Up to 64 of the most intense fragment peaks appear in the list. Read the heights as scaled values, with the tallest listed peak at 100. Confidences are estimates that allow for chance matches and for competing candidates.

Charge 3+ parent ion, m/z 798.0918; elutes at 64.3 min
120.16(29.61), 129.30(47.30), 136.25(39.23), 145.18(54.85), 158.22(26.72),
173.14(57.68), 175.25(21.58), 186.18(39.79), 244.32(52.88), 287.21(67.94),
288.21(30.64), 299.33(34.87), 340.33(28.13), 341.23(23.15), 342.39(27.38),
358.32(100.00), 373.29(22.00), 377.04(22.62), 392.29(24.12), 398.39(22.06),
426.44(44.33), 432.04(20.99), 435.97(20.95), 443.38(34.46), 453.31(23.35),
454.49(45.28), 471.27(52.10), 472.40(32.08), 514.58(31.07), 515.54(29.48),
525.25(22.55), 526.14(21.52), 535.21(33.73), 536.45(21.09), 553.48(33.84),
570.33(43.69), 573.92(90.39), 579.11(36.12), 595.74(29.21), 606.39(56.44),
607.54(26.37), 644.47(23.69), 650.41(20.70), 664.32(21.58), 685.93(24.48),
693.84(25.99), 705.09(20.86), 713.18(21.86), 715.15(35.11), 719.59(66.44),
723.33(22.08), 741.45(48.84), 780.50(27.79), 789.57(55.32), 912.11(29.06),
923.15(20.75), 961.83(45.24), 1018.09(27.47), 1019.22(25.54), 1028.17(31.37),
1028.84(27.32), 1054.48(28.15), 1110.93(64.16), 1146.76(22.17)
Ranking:
#1 TANALVSTSFDEKPVIIASC[Carbamidomethyl]LR	confident, 99%
Matched intensity: 41%
Cleavages seen: 11 of 21
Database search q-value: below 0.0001
Protein match: ABC-type organic anion transporter ABCA8B (Abca8b, Q8K440)
Residues whose order the peaks leave open: T1-A2, S7-E12, P14-I16, S19-L21
Peak labels: 358.32 b(4); 287.21 b(3); 719.59 y(6); 1110.93 y(20)^2; 173.14 b(2); 606.39 y(5); 145.18 a(2); 471.27 b(5); 961.83 y(17)^2; 570.33 b(6); 579.11 y(10)^2; 535.21 y(4); 120.16 Imm-F; 912.11 y(16)^2; 340.33 b(4)-H2O; 1018.09 y(18)^2; 1028.84 y(9); 158.22 y(1)-NH3; 607.54 y(5) iso1; 453.31 b(5)-H2O; 175.25 y(1)

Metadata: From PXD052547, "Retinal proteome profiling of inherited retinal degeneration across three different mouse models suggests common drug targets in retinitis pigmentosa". Source species: Mus musculus. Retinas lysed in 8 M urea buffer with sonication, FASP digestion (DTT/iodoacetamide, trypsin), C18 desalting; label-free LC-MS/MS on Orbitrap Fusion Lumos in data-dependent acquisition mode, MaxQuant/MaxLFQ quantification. Experimental condition: material: retina; genotype: RhoP23H/WT heterozygous; health: retinitis pigmentosa model (autosomal dominant). Proteins were digested with trypsin. Fragmentation was carried out by HCD, with Orbitrap Fusion Lumos as the instrument. MS2 resolution: low (0.5 m/z tolerance).